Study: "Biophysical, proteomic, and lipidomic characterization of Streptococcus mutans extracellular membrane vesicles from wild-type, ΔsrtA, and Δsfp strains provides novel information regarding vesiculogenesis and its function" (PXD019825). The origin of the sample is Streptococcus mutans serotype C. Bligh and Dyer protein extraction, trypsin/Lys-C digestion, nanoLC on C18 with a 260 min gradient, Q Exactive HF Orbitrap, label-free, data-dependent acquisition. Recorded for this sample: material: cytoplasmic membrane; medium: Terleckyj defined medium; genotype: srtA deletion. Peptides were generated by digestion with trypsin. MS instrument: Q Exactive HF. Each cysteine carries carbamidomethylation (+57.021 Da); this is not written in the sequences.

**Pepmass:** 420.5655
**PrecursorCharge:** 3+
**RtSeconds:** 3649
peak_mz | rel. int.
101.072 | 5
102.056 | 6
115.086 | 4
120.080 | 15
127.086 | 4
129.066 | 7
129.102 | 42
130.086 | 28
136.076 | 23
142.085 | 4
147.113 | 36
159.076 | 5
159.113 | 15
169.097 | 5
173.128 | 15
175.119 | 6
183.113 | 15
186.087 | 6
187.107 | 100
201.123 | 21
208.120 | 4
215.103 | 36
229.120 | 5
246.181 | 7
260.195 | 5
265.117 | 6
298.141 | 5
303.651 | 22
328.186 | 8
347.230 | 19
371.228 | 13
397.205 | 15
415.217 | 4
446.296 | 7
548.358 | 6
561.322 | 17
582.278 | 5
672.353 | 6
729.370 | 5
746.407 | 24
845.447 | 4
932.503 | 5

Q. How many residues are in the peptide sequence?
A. Residues: 12.

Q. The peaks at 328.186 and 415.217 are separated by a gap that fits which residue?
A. Here the gap is 87.031, a match for serine (S) with its residue mass of 87.032.

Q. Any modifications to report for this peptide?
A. The answer is no.

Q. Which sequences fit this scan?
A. DVLSVGQDVTVK - 99%

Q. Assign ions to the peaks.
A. 101.07 = imm(Q); 129.10 = y1-H2O; 130.09 = y1-NH3; 147.11 = y1; 173.13 = int LS-CO; 183.11 = int LS-H2O; 186.09 = int GQ; 187.11 = a2; 201.12 = int LS; 215.10 = b2; 246.18 = y2; 328.19 = b3; 347.23 = y3; 397.21 = b4-H2O; 415.22 = b4; 446.30 = y4; 561.32 = y5; 672.35 = y6-NH3; 729.37 = y7-NH3; 746.41 = y7; 932.50 = y9